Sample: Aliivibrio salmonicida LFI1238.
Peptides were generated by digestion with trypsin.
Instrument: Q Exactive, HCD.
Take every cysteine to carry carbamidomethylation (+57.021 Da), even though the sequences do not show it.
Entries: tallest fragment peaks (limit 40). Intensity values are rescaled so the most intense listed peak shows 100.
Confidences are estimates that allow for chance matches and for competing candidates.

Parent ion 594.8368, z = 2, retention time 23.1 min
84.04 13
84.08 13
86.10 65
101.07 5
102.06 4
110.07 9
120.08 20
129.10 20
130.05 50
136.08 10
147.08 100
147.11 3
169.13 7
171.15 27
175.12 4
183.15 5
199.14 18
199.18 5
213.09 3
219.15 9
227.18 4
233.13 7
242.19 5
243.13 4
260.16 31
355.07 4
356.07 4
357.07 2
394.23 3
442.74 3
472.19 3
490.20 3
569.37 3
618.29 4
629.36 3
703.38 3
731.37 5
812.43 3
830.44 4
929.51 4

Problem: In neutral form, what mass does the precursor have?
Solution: From (m/z − 1.00728) × 2 we get 1187.659 Da.

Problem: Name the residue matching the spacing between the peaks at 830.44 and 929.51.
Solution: Here the gap is 99.07, a match for valine (V) with its residue mass of 99.07.

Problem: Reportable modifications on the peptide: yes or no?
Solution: No modification to report.

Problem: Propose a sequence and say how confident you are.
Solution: VVLKECTVIQ
ID confidence: near certain, 99%
Next best: n/a

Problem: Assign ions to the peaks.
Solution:
84.04  immonium E-18
84.08  immonium K-17
86.10  immonium L/I
101.07  immonium Q
102.06  immonium E
130.05  y(1)-17
147.08  y(1)
171.15  a(2)
199.14  b(2)
242.19  internal LK
243.13  y(2)-17
260.16  y(2)
490.20  internal ECTV
569.37  b(5)
812.43  b(7)-18
830.44  b(7)
929.51  b(8)